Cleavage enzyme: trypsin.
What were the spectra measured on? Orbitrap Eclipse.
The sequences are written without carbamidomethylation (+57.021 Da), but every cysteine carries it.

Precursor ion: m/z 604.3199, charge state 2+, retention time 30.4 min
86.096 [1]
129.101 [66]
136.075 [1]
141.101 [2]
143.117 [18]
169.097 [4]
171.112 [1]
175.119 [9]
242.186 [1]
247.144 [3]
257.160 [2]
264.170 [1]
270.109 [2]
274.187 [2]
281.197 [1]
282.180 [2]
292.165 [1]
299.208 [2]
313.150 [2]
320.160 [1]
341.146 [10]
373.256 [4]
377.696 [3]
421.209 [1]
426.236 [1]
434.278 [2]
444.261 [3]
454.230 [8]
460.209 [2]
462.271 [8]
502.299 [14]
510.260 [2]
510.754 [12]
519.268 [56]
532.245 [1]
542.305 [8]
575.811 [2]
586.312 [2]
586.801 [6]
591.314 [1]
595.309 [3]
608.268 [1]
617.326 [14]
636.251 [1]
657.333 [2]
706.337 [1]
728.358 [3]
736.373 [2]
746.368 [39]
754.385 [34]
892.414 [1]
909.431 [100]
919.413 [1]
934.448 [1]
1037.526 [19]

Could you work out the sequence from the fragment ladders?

A precursor at m/z 604.3199 with charge 2+ means a neutral mass of 1206.625 Da.

y ions read from the C-terminal end; the starting point is water plus a proton (19.018):
y1 175.119: +156.101 = R
y2 274.187: +99.068 = V
y3 373.256: +99.069 = V
y4 502.299: +129.043 = E
y5 617.326: +115.027 = D
y6 746.368: +129.042 = E
y7 909.431: +163.063 = Y
y8 1037.526: +128.095 = K
From the last y ion to the whole peptide (MH+): 170.11 = a gap that could be A + V, or G + L/I

Here is the b series, read from the N-terminus and starting from a proton (1.007):
b2 171.112: +170.105 = a gap that could be A + V, or G + L/I
b3 299.208: +128.096 = K
b4 462.271: +163.063 = Y
b5 591.314: +129.043 = E
b6 706.337: +115.023 = D
b8 934.448: +228.111 = a gap that could be D + L/I, or E + V, or M + P
From the last b ion up to MH+ less water: 255.17 = a gap that could be R + V

Reading, N- to C-terminus: [170.105 Da]KYEDEVVR (unresolved stretches are given as masses).

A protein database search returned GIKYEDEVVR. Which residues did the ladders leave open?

GI weighs 170.106, for the gap of 170.105.
Whole peptide: calculated 1206.624 Da, measured 1206.625.

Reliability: 0.99
Assignments: y1 175.119, y2 274.187, y3 373.256, y4 502.299, y5 617.326, y6 746.368, y7 909.431, y8 1037.526, y8++ 519.268, y9++ 575.811, b2 171.112, b3 299.208, b4 462.271, b5 591.314, b6 706.337, b8 934.448, y2-NH3 257.160, y6-H2O 728.358, y8-H2O++ 510.260, y8-NH3++ 510.754, b3-H2O 281.197, b3-NH3 282.180, b4-H2O 444.261, a2 143.117, a4 434.278, p-H2O++ 595.309, int(IK) 242.186, int(KY-CO) 264.170, int(KY) 292.165, int(KYE) 421.209, Imm-L/I 86.096, Imm-Y 136.075